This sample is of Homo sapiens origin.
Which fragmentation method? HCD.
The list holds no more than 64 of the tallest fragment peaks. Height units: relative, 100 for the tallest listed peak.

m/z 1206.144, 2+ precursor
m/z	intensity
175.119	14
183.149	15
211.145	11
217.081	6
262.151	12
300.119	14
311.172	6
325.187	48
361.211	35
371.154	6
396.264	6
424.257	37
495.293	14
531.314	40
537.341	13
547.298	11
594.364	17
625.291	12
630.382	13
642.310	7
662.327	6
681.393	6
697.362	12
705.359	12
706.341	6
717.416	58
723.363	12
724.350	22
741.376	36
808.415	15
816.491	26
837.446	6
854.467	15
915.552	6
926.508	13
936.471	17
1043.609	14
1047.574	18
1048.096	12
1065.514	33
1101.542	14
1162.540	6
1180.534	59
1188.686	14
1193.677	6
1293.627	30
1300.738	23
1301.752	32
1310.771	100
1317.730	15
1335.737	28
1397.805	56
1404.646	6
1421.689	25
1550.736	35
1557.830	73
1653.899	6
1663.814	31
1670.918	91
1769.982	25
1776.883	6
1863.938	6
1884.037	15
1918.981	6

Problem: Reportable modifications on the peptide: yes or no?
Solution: Yes, record carbamidomethylation on C9.

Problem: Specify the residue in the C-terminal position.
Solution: That is valine (V).

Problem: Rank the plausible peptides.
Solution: DTTPLNVLC(+57.02)SPGIQVVSVGIKDV
Certainty: 99%

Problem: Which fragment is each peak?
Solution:
| m/z | ion |
|---|---|
| 183.149 | internal PL-CO |
| 211.145 | internal PL |
| 217.081 | b2 |
| 300.119 | b3-H2O |
| 325.187 | internal PLN |
| 361.211 | y3 |
| 424.257 | internal PLNV |
| 495.293 | internal PGIQV |
| 531.314 | y5 |
| 537.341 | internal PLNVL |
| 594.364 | internal PGIQVV |
| 625.291 | b6-NH3 |
| 630.382 | y6 |
| 642.310 | b6 |
| 717.416 | y7 |
| 723.363 | b7-H2O |
| 724.350 | b7-NH3 |
| 741.376 | b7 |
| 816.491 | y8 |
| 837.446 | b8-NH3 |
| 854.467 | b8 |
| 915.552 | y9 |
| 1043.609 | y10 |
| 1047.574 | y20^2 |
| 1310.771 | y13 |
| 1397.805 | y14 |
| 1557.830 | y15 |
| 1653.899 | y16-NH3 |
| 1670.918 | y16 |
| 1769.982 | y17 |
| 1863.938 | b18-NH3 |
| 1884.037 | y18 |

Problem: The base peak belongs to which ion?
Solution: The annotation at m/z 1310.771 is y13, which stands for the last 13 residues (PGIQVVSVGIKDV), charge 1+.

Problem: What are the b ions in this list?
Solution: b2, b6, b7 and b8.